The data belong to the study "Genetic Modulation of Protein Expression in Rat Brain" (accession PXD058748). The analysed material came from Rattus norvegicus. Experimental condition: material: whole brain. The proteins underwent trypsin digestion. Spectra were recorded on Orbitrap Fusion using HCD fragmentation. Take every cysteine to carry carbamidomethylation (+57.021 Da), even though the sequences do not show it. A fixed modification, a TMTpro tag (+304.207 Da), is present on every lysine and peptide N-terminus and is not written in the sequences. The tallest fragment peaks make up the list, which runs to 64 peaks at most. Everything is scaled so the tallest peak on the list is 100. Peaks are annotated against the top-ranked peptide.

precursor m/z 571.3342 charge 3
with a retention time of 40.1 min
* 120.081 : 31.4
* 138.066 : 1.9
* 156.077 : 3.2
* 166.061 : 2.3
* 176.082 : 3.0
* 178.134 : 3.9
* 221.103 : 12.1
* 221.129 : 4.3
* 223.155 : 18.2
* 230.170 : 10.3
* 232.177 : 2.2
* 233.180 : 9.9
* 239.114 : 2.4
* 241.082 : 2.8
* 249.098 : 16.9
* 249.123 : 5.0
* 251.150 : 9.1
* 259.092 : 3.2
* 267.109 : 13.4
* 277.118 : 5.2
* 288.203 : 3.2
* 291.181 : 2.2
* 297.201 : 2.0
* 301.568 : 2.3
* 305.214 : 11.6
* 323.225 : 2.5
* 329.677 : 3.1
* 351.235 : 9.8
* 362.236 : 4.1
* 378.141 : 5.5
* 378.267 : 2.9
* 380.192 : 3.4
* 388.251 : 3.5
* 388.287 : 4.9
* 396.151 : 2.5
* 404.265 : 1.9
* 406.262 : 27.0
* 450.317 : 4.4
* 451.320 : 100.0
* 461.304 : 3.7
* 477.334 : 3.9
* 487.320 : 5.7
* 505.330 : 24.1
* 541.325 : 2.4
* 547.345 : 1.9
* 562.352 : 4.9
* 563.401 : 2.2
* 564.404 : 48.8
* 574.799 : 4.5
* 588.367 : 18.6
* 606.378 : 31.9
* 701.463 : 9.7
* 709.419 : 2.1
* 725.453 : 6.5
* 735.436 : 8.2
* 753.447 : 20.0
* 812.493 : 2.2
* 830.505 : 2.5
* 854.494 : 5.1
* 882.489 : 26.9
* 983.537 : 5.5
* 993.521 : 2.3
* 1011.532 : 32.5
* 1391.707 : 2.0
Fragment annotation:
m/z 451.320: y1
m/z 564.404: y2
m/z 701.463: y3
m/z 351.235: y3++
m/z 830.505: y4
m/z 406.262: b1
m/z 505.330: b2
m/z 606.378: b3
m/z 753.447: b4
m/z 882.489: b5
m/z 1011.532: b6
m/z 574.799: b7++
m/z 812.493: y4-H2O
m/z 487.320: b2-H2O
m/z 588.367: b3-H2O
m/z 735.436: b4-H2O
m/z 993.521: b6-H2O
m/z 378.267: a1
m/z 477.334: a2
m/z 725.453: a4
m/z 854.494: a5
m/z 983.537: a6
m/z 221.129: internal-TF-CO
m/z 223.155: internal-HI-CO
m/z 239.114: internal-EH-CO
m/z 241.082: internal-EE-H2O
m/z 249.098: internal-EH-H2O
m/z 249.123: internal-TF
m/z 251.150: internal-HI
m/z 259.092: internal-EE
m/z 267.109: internal-EH
m/z 277.118: internal-FE
m/z 378.141: internal-EEH-H2O
m/z 380.192: internal-EHI
m/z 396.151: internal-EEH
m/z 120.081: imm. F
m/z 305.214: tag ion
Candidates, best first:
  TVTFEEHIK - 99%
Bonds covered: 8 of 8 | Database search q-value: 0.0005 | Protein: Inositol 1,4,5-trisphosphate-gated calcium channel ITPR1 (Itpr1, P29994) | Protein's organism: Rattus norvegicus | Order taken from the database: none